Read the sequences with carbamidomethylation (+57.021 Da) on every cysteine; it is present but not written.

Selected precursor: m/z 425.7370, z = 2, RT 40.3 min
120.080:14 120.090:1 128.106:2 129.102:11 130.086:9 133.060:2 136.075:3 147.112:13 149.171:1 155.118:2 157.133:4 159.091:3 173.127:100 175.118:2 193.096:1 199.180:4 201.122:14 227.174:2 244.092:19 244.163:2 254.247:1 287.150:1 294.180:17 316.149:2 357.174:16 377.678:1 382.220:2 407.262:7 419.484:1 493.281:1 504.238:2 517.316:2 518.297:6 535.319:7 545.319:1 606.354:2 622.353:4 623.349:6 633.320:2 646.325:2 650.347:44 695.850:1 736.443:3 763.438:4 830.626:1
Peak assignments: 147.112 (y1+); 294.180 (y2+); 407.262 (y3+); 535.319 (y4+); 650.347 (y5+); 763.438 (y6+); 382.220 (y6++); 201.122 (b2+); 316.149 (b3+); 129.102 (y1-H2O+); 130.086 (y1-NH3+); 518.297 (y4-NH3+); 633.320 (y5-NH3+); 173.127 (a2+); 244.092 (DQ internal); 357.174 (LDQ internal); 504.238 (DQLF internal); 120.080 (Imm-F)
Candidate peptides:
#1 SLDQLFK, 99%
Calculated mass: 849.4596 Da; Mass error: -0.2 ppm; Intensity explained: 83%; Bonds covered: 6 of 6; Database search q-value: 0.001; Source protein: SAP domain-containing protein (acin-1, P91156); Residues: 516-522; Organism: Caenorhabditis elegans; Observed mass: 849.459 Da

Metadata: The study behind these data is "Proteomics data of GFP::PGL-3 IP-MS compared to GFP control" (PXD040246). The biological material was derived from Caenorhabditis elegans. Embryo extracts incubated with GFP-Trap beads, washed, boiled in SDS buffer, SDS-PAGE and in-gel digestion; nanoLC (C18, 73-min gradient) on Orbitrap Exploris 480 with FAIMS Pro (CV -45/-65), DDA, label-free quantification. Sample details: material: embryos; treatment: heat stress (26 °C); extract: GFP-Trap immunoprecipitation. enzyme=trypsin. Fragmentation: HCD; instrument: Orbitrap Exploris 480.